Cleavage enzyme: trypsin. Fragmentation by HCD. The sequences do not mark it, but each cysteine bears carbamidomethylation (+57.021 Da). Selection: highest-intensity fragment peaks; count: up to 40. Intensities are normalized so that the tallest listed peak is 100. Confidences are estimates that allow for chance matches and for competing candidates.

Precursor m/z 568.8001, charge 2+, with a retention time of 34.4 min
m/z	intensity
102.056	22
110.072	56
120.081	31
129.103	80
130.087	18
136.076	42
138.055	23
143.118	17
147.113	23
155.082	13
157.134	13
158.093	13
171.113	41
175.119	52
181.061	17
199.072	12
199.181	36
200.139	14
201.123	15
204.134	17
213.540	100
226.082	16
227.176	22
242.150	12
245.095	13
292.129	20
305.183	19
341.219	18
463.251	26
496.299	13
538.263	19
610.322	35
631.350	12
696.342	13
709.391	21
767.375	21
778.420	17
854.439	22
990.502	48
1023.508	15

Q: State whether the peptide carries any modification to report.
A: No reportable modification.

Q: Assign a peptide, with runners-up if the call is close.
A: LGEQVFGTTGK, 99%

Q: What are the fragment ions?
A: 102.056 (Imm-E) | 120.081 (Imm-F) | 129.103 (y1-H2O) | 130.087 (y1-NH3) | 143.118 (a2) | 147.113 (y1) | 171.113 (b2) | 204.134 (y2) | 305.183 (y3) | 463.251 (y5) | 610.322 (y6) | 709.391 (y7) | 990.502 (b10) | 1023.508 (y10)

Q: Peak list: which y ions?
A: y1, y2, y3, y5, y6, y7 and y10.

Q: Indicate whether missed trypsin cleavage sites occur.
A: No missed sites.